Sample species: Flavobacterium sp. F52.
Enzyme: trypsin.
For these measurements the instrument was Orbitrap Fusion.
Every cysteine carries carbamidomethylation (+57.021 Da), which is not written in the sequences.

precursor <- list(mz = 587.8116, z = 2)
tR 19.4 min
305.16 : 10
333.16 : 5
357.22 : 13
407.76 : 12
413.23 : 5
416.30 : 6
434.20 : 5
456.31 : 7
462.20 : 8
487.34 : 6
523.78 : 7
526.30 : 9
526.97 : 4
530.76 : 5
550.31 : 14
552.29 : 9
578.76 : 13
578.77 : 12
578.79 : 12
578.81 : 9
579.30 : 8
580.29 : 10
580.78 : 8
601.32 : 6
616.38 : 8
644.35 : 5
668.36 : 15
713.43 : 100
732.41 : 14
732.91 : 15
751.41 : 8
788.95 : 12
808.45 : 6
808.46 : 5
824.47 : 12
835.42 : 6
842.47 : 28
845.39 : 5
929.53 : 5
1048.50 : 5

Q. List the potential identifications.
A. {"AGGFEPEALKR": "very strong"}

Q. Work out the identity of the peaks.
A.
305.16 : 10 [a4]
333.16 : 5 [b4]
357.22 : 13 [y6(2+)]
407.76 : 12 [unassigned]
413.23 : 5 [unassigned]
416.30 : 6 [y3]
434.20 : 5 [a5]
456.31 : 7 [unassigned]
462.20 : 8 [b5]
487.34 : 6 [y4]
523.78 : 7 [y9(2+)]
526.30 : 9 [unassigned]
526.97 : 4 [unassigned]
530.76 : 5 [unassigned]
550.31 : 14 [unassigned]
552.29 : 9 [y10(2+)]
578.76 : 13 [unassigned]
578.77 : 12 [unassigned]
578.79 : 12 [unassigned]
578.81 : 9 [precursor-H2O(2+)]
579.30 : 8 [precursor-NH3(2+)]
580.29 : 10 [unassigned]
580.78 : 8 [unassigned]
601.32 : 6 [unassigned]
616.38 : 8 [y5]
644.35 : 5 [unassigned]
668.36 : 15 [unassigned]
713.43 : 100 [y6]
732.41 : 14 [unassigned]
732.91 : 15 [unassigned]
751.41 : 8 [unassigned]
788.95 : 12 [unassigned]
808.45 : 6 [unassigned]
808.46 : 5 [unassigned]
824.47 : 12 [y7-H2O]
835.42 : 6 [unassigned]
842.47 : 28 [y7]
845.39 : 5 [unassigned]
929.53 : 5 [unassigned]
1048.50 : 5 [unassigned]

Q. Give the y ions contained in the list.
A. y3, y4, y5, y6, y7, y9 and y10.

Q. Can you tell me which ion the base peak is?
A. At m/z 713.43: y6, corresponding to the last 6 residues (PEALKR), charge 1+.

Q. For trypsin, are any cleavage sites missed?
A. 1: after K10.

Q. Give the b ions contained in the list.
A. b4 and b5.